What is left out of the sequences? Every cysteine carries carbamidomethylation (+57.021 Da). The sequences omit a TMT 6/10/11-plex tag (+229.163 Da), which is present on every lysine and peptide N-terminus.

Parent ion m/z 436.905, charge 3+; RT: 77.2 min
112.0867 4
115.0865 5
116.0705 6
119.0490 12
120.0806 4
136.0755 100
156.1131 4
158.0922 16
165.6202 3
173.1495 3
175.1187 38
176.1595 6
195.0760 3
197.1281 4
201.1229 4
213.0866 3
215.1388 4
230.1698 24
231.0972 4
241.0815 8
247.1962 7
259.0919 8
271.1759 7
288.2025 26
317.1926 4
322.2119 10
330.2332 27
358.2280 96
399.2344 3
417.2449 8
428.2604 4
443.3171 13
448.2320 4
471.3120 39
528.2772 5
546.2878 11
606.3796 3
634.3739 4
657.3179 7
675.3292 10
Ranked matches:
- QLYEEEIR (very high)
Mods: only the fixed ones
Formula: C55[13C]4H94N13[15N]O19
Intensity explained: 84%
Protein match: Keratin, type II cytoskeletal 8 (KRT8, P05787)
Protein positions: 226-233
Order not fixed by the main ion series: none
Fragment matches: 175.1187: y1, 288.2025: y2, 417.2449: y3, 546.2878: y4, 675.3292: y5, 358.2280: b1, 471.3120: b2, 634.3739: b3, 158.0922: y1-NH3, 271.1759: y2-NH3, 399.2344: y3-H2O, 528.2772: y4-H2O, 657.3179: y5-H2O, 330.2332: a1, 443.3171: a2, 606.3796: a3, 231.0972: EE-CO internal, 241.0815: EE-H2O internal, 259.0919: EE internal, 112.0867: imm R-NH3, 136.0755: imm Y, 230.1698: intact tag

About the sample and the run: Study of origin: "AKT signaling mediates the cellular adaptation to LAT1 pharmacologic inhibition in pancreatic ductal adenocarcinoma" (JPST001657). Species of origin: Homo sapiens. Sample conditions: strain: MIA PaCa-2; material: cells. Protein cleavage by trypsin. What were the spectra measured on? Q Exactive.